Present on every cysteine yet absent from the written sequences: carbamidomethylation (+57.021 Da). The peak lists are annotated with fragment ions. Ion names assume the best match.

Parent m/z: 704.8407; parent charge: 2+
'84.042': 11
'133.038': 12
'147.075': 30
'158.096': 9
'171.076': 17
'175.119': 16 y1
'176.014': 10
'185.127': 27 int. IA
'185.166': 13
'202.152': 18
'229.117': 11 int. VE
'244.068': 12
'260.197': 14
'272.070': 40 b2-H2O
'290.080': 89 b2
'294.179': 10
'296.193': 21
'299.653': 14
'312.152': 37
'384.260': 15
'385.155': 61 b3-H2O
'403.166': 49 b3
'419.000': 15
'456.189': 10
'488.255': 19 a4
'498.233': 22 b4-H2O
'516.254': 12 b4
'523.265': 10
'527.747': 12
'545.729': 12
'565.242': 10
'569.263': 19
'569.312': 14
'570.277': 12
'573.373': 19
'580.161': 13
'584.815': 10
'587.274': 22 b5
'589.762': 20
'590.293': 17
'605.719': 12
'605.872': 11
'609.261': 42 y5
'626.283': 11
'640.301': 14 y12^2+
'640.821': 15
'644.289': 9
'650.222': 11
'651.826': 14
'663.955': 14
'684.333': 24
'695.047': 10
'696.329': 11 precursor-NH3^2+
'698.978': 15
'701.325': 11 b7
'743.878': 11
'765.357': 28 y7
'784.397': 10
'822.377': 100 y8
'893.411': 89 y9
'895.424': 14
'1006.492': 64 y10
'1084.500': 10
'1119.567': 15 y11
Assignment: ECIIAGGVESMSR
Match confidence: fairly high
Elemental formula: C56H97N17O21S2
Theoretical neutral mass: 1407.6486 Da
Backbone bonds with an ion: 9 of 12
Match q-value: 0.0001
Protein: acetyl-CoA C-acyltransferase (paaJ, I3R638)
Species: Haloferax mediterranei
Observed mass: 1407.667 Da

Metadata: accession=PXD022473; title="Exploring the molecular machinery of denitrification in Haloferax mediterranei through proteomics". The sample is from Haloferax mediterranei ATCC 33500. The sample: strain: R-4 (ATCC 33500); material: membrane fraction (detergent micelles); genotype: wild type; treatment: anaerobic with 50 mM nitrate (denitrifying); time: 6 days anaerobic incubation; medium: 20% salt water with 0.5% yeast extract; extract: Triton X-100 solubilised membrane proteins; method: reversed-phase peptide LC, positive ESI QTOF, Auto MS/MS. The proteins had been digested by trypsin. The peptide ions were fragmented by CID.